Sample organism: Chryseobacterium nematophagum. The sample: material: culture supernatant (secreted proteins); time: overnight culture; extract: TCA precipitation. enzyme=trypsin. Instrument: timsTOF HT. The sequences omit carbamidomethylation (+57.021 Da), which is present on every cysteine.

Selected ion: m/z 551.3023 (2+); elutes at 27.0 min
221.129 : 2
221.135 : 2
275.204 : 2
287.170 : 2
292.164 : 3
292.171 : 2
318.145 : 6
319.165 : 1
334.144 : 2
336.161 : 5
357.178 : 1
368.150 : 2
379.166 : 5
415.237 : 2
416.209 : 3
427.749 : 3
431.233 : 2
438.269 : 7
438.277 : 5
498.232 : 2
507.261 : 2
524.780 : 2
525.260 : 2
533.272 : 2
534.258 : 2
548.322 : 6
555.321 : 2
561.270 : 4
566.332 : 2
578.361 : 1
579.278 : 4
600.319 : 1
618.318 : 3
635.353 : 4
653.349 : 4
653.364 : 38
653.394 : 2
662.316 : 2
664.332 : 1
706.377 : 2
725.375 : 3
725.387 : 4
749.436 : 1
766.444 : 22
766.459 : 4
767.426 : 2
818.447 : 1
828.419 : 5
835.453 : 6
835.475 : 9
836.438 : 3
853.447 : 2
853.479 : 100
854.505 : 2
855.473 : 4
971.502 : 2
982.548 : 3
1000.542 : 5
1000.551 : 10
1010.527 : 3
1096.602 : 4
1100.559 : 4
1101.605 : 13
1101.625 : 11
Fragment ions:
y2: 275.20
y3: 438.27
y4: 566.33
y5: 653.36
y6: 766.44
y7: 853.48
y8: 1000.54
b3: 336.16
b6: 664.33
y4-H2O: 548.32
y5-H2O: 635.35
y7-H2O: 835.48
y7-NH3: 836.44
y8-H2O: 982.55
b3-H2O: 318.15
b4-H2O: 431.23
a2: 221.13
internal-YK: 292.16
internal-SQYK: 507.26
Top candidate: TFSLSQYKK (confidence 0.99)
Calculated mass: 1100.5866 Da
Explained intensity: 61%
Cleavages seen: 7 of 8
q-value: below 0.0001